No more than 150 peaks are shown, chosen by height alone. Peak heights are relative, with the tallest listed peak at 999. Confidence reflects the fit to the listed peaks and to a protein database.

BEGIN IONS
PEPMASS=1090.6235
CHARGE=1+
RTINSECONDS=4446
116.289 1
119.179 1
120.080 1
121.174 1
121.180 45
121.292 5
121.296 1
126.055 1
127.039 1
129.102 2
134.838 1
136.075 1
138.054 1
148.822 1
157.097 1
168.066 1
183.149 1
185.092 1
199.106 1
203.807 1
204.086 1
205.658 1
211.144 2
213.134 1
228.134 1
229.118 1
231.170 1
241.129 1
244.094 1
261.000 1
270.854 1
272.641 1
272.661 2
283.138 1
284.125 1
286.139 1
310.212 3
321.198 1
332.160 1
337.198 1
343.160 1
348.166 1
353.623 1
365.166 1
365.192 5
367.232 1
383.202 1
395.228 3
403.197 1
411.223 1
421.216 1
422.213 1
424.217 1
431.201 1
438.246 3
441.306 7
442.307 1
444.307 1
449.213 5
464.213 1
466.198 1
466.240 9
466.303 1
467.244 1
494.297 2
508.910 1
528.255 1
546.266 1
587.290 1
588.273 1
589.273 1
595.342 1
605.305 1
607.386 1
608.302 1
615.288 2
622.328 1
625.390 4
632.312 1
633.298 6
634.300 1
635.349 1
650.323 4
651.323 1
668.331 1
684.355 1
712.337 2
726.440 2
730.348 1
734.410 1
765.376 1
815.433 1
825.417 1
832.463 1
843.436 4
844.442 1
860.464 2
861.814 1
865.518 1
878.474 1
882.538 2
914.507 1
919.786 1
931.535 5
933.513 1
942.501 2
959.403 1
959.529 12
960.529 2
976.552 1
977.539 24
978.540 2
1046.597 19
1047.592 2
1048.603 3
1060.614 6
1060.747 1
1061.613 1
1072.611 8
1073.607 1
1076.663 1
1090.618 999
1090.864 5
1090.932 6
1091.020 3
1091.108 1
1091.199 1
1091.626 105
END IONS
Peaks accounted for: 231.17 -> y2, 441.31 -> y4, 625.39 -> y6, 726.44 -> y7, 882.54 -> y8, 365.19 -> b3, 466.24 -> b4, 650.32 -> b6, 860.46 -> b8, 959.53 -> b9, 607.39 -> y6-H2O, 865.52 -> y8-NH3, 546.27 -> b5-NH3, 632.31 -> b6-H2O, 633.30 -> b6-NH3, 730.35 -> b7-NH3, 843.44 -> b8-NH3, 942.50 -> b9-NH3, 337.20 -> a3, 438.25 -> a4, 622.33 -> a6, 832.46 -> a8, 931.54 -> a9, 1072.61 -> prec-H2O, 1090.62 -> prec, 286.14 -> internal-TPS, 310.21 -> internal-PLV, 395.23 -> internal-PSPL, 494.30 -> internal-PSPLV, 442.31 -> y4 isotope, 467.24 -> b4 isotope, 634.30 -> b6-NH3 isotope, 651.32 -> b6 isotope, 844.44 -> b8-NH3 isotope, 960.53 -> b9 isotope, 1073.61 -> prec-H2O isotope
ID: (-17.03)-QPRTPSPLVL
Assignment confidence: 0.99
PTMs: cyclisation to pyroglutamate on the N-terminus; Monoisotopic mass: 1089.6182 Da; Mass error: -1.9 ppm; Share of listed intensity explained: 80%; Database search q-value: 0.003; Source protein: Lymphocyte-specific protein 1 (LSP1, P33241); Precursor neutral mass: 1089.616 Da

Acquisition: The specimen is from Homo sapiens. Sample conditions: strain: LP-1; material: cell line MHC class I immunopeptides; extract: 50% acetonitrile C18 elution. Prep note: protease digestion skipped. Measured on Q Exactive (HCD).